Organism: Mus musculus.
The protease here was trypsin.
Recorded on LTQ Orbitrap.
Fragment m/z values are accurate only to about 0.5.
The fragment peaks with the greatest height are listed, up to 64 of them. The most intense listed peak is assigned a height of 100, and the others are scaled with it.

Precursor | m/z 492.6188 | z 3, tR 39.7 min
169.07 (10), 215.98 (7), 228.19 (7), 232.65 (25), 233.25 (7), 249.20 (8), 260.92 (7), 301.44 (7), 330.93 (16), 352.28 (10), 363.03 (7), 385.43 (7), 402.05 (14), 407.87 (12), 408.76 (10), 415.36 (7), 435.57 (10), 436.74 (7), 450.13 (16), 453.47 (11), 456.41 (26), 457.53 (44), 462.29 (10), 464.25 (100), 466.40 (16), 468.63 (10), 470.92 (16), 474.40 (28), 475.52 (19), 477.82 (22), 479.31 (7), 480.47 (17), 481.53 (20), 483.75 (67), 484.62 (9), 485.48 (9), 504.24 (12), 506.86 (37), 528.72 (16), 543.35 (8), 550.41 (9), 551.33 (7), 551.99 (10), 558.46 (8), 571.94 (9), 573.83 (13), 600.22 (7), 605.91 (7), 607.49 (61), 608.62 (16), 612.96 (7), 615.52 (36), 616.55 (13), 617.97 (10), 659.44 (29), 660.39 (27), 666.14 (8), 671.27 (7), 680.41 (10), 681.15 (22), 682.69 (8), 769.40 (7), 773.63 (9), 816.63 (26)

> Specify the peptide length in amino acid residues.
It contains 13 residues.

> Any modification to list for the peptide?
Yes, the peptide has a heavy SILAC label on R13.

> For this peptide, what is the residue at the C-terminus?
R (arginine).

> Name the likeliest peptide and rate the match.
#1 LQQHPVLPVPGER[Label:13C(6)]: 0.98

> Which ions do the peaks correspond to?
232.65 y4^2 | 330.93 y6^2 | 352.28 b6^2 or b3-18 | 457.53 b8^2 | 464.25 y4 | 479.31 a4 | 485.48 y9^2 | 506.86 b9^2 | 617.97 y11^2 | 773.63 y7 | 816.63 b7

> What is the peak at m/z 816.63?
Ion b7 is the peak at m/z 816.63: the first 7 residues (LQQHPVL), charge 1+.